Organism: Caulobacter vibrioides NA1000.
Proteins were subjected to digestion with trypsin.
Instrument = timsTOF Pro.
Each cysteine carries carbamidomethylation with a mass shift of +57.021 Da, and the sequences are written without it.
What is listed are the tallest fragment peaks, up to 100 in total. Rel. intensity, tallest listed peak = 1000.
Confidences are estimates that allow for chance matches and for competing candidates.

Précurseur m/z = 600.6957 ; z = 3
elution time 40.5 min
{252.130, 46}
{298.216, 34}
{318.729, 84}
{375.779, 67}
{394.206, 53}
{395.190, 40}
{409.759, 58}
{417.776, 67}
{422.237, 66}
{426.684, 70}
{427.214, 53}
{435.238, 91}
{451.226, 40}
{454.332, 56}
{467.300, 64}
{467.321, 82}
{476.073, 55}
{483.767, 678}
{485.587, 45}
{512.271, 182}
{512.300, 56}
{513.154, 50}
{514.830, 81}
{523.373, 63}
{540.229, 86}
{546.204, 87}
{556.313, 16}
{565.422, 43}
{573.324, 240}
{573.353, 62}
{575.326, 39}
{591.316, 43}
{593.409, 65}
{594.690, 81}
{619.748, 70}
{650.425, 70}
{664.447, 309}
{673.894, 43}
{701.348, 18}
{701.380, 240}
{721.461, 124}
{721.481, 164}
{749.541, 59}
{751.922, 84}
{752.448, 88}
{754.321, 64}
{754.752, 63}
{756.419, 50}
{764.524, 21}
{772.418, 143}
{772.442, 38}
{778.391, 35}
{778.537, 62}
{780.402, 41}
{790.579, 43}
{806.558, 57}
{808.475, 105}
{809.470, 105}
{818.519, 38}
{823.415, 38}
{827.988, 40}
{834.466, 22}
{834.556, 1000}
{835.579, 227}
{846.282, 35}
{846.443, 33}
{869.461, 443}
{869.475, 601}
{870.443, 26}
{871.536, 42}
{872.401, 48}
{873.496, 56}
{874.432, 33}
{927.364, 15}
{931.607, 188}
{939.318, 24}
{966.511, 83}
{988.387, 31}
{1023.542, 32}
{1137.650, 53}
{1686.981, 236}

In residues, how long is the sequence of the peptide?
It has 18 residues.

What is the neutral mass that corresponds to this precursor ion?
1799.065 Da; that is (m/z − 1.00728) times 3.

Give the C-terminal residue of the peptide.
Residue: lysine (K).

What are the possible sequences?
IALRPILGPPAGAPTIDK
Estimated probability: 0.99
Alternative assignments: none

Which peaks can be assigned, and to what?
573.324 y5 | 701.380 y7 | 772.418 y8 | 869.475 y9 | 435.238 y9^2+ | 966.511 y10 | 483.767 y10^2+ | 1023.542 y11 | 512.271 y11^2+ | 673.894 y14^2+ | 808.475 y16^2+ | 1686.981 y17 | 298.216 b3 | 664.447 b6 | 834.556 b8 | 417.776 b8^2+ | 931.607 b9 | 514.830 b10^2+ | 806.558 a8 | 594.690 precursor-H2O^3+ | 394.206 internal-PPAGA | 427.214 internal-PTID

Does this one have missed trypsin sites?
It has none.

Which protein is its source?
Iron-regulated membrane protein (CCNA_01860, A0A0H3C8Z2), residues 226 to 243.